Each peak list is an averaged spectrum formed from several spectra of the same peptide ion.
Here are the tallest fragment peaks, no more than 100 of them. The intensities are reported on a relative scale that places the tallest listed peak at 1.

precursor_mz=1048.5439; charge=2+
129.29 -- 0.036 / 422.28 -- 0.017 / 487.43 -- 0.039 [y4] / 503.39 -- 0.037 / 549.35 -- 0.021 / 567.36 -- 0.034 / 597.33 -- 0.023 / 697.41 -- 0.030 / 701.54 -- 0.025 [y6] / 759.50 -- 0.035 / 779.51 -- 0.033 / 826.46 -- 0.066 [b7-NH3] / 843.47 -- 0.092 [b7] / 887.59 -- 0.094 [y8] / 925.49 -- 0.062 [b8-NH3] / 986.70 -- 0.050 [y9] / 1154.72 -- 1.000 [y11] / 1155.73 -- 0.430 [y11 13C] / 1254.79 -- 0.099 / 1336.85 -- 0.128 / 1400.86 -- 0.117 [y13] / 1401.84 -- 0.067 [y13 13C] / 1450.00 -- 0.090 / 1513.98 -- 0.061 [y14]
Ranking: {"DPQNQLM[Oxidation]VPAVEGTLNVVR": "90%"}
Modified residues: oxidation on M7 | Monoisotopic mass: 2095.0732 Da | Bonds covered: 8 of 18 | Residues whose order the peaks leave open: D1-Q5, P9-A10, E12-G13, T14-L15, N16-R19

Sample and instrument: organism=Zea mays. The method of fragmentation was HCD. MS2 resolution: low (0.5 m/z tolerance).